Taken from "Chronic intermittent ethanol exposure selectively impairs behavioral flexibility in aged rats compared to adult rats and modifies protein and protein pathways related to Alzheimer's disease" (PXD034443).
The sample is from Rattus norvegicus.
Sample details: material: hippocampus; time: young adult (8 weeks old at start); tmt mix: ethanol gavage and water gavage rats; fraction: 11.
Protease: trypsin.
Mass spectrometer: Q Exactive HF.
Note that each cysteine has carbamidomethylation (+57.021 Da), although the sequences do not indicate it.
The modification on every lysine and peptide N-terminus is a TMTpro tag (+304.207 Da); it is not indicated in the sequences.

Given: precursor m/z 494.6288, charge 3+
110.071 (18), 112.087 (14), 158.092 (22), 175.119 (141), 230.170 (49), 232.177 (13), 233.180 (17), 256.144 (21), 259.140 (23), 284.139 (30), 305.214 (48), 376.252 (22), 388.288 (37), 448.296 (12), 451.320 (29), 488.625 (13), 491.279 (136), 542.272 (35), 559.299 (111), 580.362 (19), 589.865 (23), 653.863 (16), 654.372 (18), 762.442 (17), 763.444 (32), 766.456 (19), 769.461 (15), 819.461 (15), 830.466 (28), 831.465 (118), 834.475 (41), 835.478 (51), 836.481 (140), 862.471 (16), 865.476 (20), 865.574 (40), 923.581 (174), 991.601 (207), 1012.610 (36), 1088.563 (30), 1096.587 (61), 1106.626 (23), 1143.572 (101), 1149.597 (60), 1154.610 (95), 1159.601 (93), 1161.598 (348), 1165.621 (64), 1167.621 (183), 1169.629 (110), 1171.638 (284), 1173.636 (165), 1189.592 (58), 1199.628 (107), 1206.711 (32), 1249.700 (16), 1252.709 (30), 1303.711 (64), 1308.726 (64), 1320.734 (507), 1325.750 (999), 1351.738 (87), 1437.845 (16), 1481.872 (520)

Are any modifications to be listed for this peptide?
No, nothing to report.

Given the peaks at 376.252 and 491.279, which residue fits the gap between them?
Gap: 115.027 | Match: aspartate (D) | Residue mass: 115.027

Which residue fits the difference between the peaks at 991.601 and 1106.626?
The match is aspartate (D): gap 115.025, residue mass 115.027.

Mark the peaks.
112.087 immonium R-NH3 | 158.092 y1-NH3 | 175.119 y1 | 259.140 y2-NH3 | 305.214 tag ion | 376.252 b1 | 488.625 precursor-H2O(3+) | 491.279 b2 | 542.272 y4-NH3 | 559.299 y4 | 923.581 b3 | 991.601 y5 | 1106.626 y6 | 1206.711 b5 | 1481.872 precursor

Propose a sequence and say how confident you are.
ADKPWTR
Estimated confidence: 99%
Runners-up: -

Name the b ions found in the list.
b1, b2, b3 and b5.